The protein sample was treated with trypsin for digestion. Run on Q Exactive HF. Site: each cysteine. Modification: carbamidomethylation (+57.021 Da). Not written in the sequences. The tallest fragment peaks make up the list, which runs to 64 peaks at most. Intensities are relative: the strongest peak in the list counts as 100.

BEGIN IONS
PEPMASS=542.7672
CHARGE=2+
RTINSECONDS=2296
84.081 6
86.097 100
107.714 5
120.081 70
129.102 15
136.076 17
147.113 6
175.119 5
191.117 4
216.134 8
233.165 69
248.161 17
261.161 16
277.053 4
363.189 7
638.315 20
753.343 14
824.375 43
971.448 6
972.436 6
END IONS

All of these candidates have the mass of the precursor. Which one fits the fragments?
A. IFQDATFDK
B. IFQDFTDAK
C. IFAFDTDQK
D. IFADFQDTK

D. How many b and y ions does each candidate match? 4 for A, 4 for B, 5 for C and 8 for D.

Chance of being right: 99%
Assigned peaks:
* 86.097 = imm(L/I)
* 120.081 = imm(F)
* 233.165 = a2
* 824.375 = y7
* 638.315 = y5
* 248.161 = y2
* 261.161 = b2
* 129.102 = y1-H2O
* 753.343 = y6
* 363.189 = y3
* 84.081 = imm(K-NH3)
* 971.448 = y8
* 147.113 = y1